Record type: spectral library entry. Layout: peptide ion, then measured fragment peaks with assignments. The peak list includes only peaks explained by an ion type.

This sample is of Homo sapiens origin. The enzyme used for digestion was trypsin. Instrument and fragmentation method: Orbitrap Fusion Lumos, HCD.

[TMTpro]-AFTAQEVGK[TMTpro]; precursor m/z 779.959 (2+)
	305.214 : 37.2 intact tag
	348.257 : 21.6 a1
	376.252 : 89.7 b1
	451.320 : 39.9 y1
	508.342 : 100.0 y2
	523.320 : 43.0 b2
	607.410 : 53.6 y3
	624.368 : 40.5 b3
	695.405 : 41.4 b4
	736.453 : 32.2 y4
	771.447 : 19.6 precursor-NH3²⁺
	823.464 : 35.7 b5
	864.510 : 30.5 y5
	935.548 : 43.6 y6
	952.507 : 94.7 b6
	1036.596 : 32.2 y7
	1051.575 : 67.8 b7
	1108.597 : 22.6 b8
	1183.664 : 48.1 y8
Estimated confidence: 0.99